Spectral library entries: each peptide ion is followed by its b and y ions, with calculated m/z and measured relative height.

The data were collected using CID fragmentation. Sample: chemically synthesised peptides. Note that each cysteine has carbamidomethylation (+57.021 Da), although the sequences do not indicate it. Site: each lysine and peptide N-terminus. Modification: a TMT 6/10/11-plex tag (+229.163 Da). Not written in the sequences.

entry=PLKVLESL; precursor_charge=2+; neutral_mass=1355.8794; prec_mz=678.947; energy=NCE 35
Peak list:
{569.884, 100.00} "b6^2+"
{505.362, 37.01} "b5^2+"
{448.820, 27.00} "b4^2+"
{613.400, 27.00} "b7^2+"
{917.587, 5.00} "y6"
{440.307, 4.00} "b2"
{797.565, 3.00} "b3"
{896.633, 2.00} "b4"
{1009.717, 2.00} "b5"
{1030.671, 2.00} "y7"
{1138.760, 1.00} "b6"
$$$$

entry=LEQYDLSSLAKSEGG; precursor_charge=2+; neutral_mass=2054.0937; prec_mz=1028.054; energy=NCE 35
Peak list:
{878.446, 100.00} "b5"
{962.027, 81.98} "b13^2+"
{853.990, 74.02} "b11^2+"
{1177.663, 64.99} "y10"
{897.506, 41.99} "b12^2+"
{991.530, 26.00} "b6"
{1064.578, 24.00} "y9"
{472.297, 23.00} "b2"
{777.430, 22.00} "y6"
{600.355, 20.00} "b3"
{990.538, 20.00} "b14^2+"
{1292.690, 20.00} "y11"
{977.547, 18.99} "y8"
{706.393, 17.00} "y5"
{763.419, 13.00} "b4"
{890.514, 13.00} "y7"
{1078.562, 12.00} "b7"
{1455.753, 12.00} "y12"
{1349.715, 11.00} "b10"
{343.254, 9.00} "b1"
{1583.811, 8.00} "y13"
{1712.854, 8.00} "y14"
{1278.678, 7.00} "b9"
{1165.594, 6.00} "b8"
{489.277, 4.00} "y8^2+"
{445.761, 2.00} "y7^2+"
{856.931, 2.00} "y14^2+"
{728.380, 1.00} "y12^2+"
{792.409, 1.00} "y13^2+"
$$$$

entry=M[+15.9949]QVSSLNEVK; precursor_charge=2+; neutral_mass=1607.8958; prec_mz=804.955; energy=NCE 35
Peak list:
{1005.578, 100.00} "y7"
{376.276, 77.98} "y1"
{475.344, 73.00} "y2"
{1233.635, 64.01} "b9"
{604.333, 45.00} "b3"
{718.430, 41.99} "y4"
{1134.566, 37.99} "b8"
{1232.705, 34.01} "y9"
{918.546, 32.01} "y6"
{1104.646, 29.00} "y8"
{377.206, 27.00} "b1"
{831.514, 18.99} "y5"
{505.264, 17.00} "b2"
{891.481, 16.00} "b6"
{691.365, 13.00} "b4"
{778.397, 12.00} "b5"
{416.260, 2.00} "y5^2+"
{616.856, 2.00} "y9^2+"
$$$$

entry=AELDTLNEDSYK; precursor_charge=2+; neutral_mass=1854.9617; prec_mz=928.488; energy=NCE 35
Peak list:
{872.493, 100.00} "b6"
{626.371, 92.48} "y3"
{658.361, 75.00} "b4"
{1230.605, 62.50} "b9"
{1198.615, 60.01} "y8"
{741.398, 56.25} "y4"
{492.745, 32.50} "y6^2+"
{1115.578, 31.25} "b8"
{870.441, 28.76} "y5"
{984.484, 26.25} "y6"
{430.250, 22.50} "b2"
{759.409, 20.00} "b5"
{1313.642, 20.00} "y9"
{376.276, 18.75} "y1"
{543.334, 15.00} "b3"
{599.811, 15.00} "y8^2+"
{986.536, 13.75} "b7"
{1097.568, 13.75} "y7"
{301.207, 11.25} "b1"
{539.339, 10.00} "y2"
{1426.726, 10.00} "y10"
{1555.769, 10.00} "y11"
{657.325, 7.50} "y9^2+"
{1317.637, 7.50} "b10"
{713.867, 6.25} "y10^2+"
{778.388, 5.00} "y11^2+"
{1480.700, 5.00} "b11"
{549.287, 1.25} "y7^2+"
$$$$